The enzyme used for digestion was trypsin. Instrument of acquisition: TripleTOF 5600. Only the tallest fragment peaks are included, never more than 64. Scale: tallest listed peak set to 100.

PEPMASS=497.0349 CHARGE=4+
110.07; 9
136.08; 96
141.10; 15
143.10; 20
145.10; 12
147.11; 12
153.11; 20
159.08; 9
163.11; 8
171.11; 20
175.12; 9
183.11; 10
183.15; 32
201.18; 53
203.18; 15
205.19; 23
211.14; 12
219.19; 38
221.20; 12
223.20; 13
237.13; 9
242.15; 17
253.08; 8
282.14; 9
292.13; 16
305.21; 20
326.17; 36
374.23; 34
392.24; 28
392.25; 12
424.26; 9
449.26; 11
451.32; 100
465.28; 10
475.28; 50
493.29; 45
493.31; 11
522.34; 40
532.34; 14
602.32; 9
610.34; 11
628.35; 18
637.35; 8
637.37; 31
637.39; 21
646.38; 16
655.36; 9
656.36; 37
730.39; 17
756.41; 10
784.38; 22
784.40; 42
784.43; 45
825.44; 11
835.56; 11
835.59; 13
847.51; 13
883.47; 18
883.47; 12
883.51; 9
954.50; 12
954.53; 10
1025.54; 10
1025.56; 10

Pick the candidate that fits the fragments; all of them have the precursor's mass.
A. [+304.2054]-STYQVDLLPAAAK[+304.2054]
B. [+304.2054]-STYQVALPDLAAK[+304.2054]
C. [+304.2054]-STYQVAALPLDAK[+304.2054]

[+304.2054]-STYQVAALPLDAK[+304.2054], option C.

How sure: 99%
Explained peaks: 136.08 Y immonium, 305.21 tag ion, 326.17 internal PLD, 392.24 b1, 424.26 y5++, 451.32 y1, 475.28 b2-H2O, 493.29 b2, 522.34 y2, 628.35 a3, 637.39 y3, 656.36 b3, 756.41 a4, 784.43 b4, 847.51 y5, 883.47 b5, 954.53 b6, 1025.56 b7